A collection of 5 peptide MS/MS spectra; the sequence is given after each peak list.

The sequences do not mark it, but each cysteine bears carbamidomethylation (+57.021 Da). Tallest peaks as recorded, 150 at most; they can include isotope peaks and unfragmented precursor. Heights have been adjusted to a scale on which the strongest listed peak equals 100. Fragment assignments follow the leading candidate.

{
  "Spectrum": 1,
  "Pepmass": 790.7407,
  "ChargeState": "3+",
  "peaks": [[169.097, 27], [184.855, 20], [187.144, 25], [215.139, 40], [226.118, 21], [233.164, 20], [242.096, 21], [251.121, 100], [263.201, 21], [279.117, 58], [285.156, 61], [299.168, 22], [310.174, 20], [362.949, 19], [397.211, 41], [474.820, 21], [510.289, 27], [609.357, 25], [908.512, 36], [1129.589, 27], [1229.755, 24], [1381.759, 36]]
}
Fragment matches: 310.174: y2 | 397.211: y3 | 510.289: y4 | 609.357: y5 | 908.512: y8 | 1381.759: y13 | 215.139: b2 | 187.144: a2 | 226.118: PAG internal
Best hit: ITSEEQVTTPAGTFDALVLSYK (90%)

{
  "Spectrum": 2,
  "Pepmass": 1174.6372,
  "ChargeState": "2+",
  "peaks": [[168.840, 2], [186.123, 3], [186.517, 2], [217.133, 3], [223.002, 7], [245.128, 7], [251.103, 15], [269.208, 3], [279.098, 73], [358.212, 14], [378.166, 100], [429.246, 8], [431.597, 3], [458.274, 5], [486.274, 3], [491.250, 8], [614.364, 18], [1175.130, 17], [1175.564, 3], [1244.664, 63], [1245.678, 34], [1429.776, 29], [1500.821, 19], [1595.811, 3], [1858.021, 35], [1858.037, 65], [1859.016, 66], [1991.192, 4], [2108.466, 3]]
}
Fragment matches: 458.274: y4 | 1244.664: y11 | 1429.776: y13 | 1500.821: y14 | 1858.021: y17 | 279.098: b2 | 378.166: b3 | 491.250: b4 | 251.103: a2 | 186.123: GK internal | 217.133: PF-CO internal | 245.128: PF internal | 358.212: IPF internal | 429.246: PFLA internal | 486.274: PFLAG internal | 614.364: PFLAGK internal | 1859.016: y17 iso1
Best hit: DYVIPFLAGKPETLAQFPSVR (90%)

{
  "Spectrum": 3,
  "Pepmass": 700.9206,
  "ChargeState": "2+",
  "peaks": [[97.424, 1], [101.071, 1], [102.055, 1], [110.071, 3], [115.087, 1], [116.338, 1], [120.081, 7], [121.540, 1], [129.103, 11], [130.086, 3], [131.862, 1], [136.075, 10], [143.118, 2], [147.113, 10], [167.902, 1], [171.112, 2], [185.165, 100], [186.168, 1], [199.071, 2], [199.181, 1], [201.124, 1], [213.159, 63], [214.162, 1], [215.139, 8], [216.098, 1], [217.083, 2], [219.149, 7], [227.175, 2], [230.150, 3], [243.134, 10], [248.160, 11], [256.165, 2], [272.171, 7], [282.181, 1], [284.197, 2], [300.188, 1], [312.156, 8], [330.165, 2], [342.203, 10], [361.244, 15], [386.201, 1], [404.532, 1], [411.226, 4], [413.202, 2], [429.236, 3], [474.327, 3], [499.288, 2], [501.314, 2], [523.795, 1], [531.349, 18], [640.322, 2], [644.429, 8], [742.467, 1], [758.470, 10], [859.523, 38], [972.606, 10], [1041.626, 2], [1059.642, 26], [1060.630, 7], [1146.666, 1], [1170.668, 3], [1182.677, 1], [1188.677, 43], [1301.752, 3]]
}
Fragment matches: 147.113: y1 | 248.160: y2 | 361.244: y3 | 474.327: y4 | 531.349: y5 | 644.429: y6 | 758.470: y7 | 859.523: y8 | 972.606: y9 | 1059.642: y10 | 1188.677: y11 | 1301.752: y12 | 213.159: b2 | 342.203: b3 | 429.236: b4 | 129.103: y1-H2O | 130.086: y1-NH3 | 230.150: y2-H2O | 1041.626: y10-H2O | 1170.668: y11-H2O | 411.226: b4-H2O | 185.165: a2 | 143.118: LG-CO internal | 171.112: LG internal | 199.071: ES-H2O internal | 199.181: IL-CO internal | 201.124: SL internal | 215.139: LT internal | 216.098: TN internal | 217.083: ES internal | 227.175: IL internal | 243.134: LE internal | 284.197: LGI internal | 312.156: LES-H2O internal | 330.165: LES internal | 386.201: TNLG internal | 102.055: E immonium | 186.168: a2 iso1 | 214.162: b2 iso1
Best hit: VLESLTNLGILTK (99%)

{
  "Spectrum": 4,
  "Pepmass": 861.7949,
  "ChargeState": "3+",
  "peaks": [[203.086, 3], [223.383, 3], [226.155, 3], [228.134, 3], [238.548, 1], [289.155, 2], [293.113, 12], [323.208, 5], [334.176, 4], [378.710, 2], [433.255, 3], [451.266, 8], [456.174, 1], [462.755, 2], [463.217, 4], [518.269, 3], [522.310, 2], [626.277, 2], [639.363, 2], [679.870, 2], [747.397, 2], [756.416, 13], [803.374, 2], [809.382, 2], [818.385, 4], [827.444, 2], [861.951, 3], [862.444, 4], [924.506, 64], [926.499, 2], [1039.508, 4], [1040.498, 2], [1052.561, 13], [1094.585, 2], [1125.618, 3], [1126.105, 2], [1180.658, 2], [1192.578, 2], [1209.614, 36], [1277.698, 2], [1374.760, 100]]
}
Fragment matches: 451.266: y3 | 522.310: y4 | 756.416: y6 | 378.710: y6^2+ | 827.444: y7 | 924.506: y8 | 462.755: y8^2+ | 1052.561: y9 | 1180.658: y10 | 1277.698: y11 | 639.363: y11^2+ | 1374.760: y12 | 1125.618: y19^2+ | 334.176: b3 | 463.217: b4 | 626.277: b5 | 1094.585: b9 | 1209.614: b10 | 433.255: y3-H2O | 518.269: y9-NH3^2+ | 1192.578: b10-NH3 | 226.155: PK internal | 228.134: IN internal | 293.113: YE internal | 323.208: PPK internal | 456.174: YEY internal
Best hit: GIYEYINKLDPPKQPAPHALYR (99%)

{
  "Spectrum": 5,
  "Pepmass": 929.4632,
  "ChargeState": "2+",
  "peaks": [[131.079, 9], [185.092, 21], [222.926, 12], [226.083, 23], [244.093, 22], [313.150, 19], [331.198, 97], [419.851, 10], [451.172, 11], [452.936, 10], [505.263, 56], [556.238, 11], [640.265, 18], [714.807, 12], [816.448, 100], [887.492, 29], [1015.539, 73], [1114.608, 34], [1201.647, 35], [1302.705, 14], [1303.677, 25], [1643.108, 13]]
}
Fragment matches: 331.198: y3 | 505.263: y5 | 816.448: y8 | 887.492: y9 | 1015.539: y10 | 1114.608: y11 | 1201.647: y12 | 1302.705: y13 | 244.093: b2 | 556.238: b6 | 226.083: b2-H2O | 640.265: b7-NH3 | 313.150: a3 | 185.092: PS internal
Best hit: QDPSGATSVQAPTISSPSK (99%)

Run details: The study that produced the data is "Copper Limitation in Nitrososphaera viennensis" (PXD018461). Organism of origin: Nitrososphaera viennensis EN76. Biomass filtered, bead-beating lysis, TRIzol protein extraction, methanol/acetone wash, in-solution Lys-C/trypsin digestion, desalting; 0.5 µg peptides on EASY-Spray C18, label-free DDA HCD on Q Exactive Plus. Enzymatic digestion was performed using trypsin. Source instrument: Q Exactive Plus. These are deconvoluted peaks, so an ion of higher charge, the precursor included, can appear at its 1+ m/z.